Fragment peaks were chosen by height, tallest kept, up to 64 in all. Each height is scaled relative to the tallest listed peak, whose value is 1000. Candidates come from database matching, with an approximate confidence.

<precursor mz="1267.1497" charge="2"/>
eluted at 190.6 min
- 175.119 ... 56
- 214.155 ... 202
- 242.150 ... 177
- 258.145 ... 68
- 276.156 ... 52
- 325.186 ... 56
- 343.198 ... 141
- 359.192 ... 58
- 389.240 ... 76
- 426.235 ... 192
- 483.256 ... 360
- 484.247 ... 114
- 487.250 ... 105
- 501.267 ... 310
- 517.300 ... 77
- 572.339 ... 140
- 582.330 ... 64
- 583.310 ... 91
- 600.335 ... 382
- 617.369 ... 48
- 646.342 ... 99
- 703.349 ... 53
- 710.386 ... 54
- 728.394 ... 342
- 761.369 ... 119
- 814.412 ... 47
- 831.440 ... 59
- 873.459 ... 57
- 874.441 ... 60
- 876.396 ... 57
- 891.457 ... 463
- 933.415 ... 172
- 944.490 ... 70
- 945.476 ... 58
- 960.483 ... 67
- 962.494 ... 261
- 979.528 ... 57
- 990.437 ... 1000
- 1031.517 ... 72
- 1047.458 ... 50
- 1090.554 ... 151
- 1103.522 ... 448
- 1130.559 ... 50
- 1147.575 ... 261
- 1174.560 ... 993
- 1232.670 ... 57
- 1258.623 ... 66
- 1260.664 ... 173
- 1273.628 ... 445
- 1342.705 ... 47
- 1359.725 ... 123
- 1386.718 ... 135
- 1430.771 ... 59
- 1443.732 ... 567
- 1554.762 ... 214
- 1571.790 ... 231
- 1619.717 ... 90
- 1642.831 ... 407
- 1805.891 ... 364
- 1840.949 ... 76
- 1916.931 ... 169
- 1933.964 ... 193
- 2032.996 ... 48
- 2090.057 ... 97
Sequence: [+57.0215]-ALTTGVQYAQGLVALGGDDEQLEK
Conf.: possible
Next best: -
What each peak is: 276.156 y(2) +EK | 389.240 y(3) +L | 517.300 y(4) +Q | 646.342 y(5) +E | 761.369 y(6) +D | 876.396 y(7) +D | 933.415 y(8) +G | 990.437 y(9) +G | 1103.522 y(10) +L | 1174.560 y(11) +A | 1273.628 y(12) +V | 1386.718 y(13) +L | 1443.732 y(14) +G | 1571.790 y(15) +Q | 1642.831 y(16) +A | 1805.891 y(17) +Y | 1933.964 y(18) +Q | 2090.057 y(20) +GV | 242.150 b(2) +[+57.0215]-AL | 343.198 b(3) +T | 501.267 b(5) +TG | 600.335 b(6) +V | 728.394 b(7) +Q | 891.457 b(8) +Y | 962.494 b(9) +A | 1090.554 b(10) +Q | 1147.575 b(11) +G | 1260.664 b(12) +L | 1359.725 b(13) +V | 1430.771 b(14) +A | 258.145 y(2)-H2O | 1554.762 y(15)-NH3 | 1916.931 y(18)-NH3 | 325.186 b(3)-H2O | 426.235 b(4)-H2O | 483.256 b(5)-H2O | 582.330 b(6)-H2O | 710.386 b(7)-H2O | 944.490 b(9)-H2O | 945.476 b(9)-NH3 | 1342.705 b(13)-NH3 | 214.155 a(2) | 572.339 a(6) | 1232.670 a(12) | 1258.623 precursor-NH3++ | 359.192 int. TTGV

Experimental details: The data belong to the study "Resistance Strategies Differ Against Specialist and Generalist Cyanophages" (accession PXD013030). Conditions of this sample: organism: Synechococcus; treatment: cyanophage infection. Proteins were cut into peptides with trypsin. Run on Q Exactive, fragmented with HCD.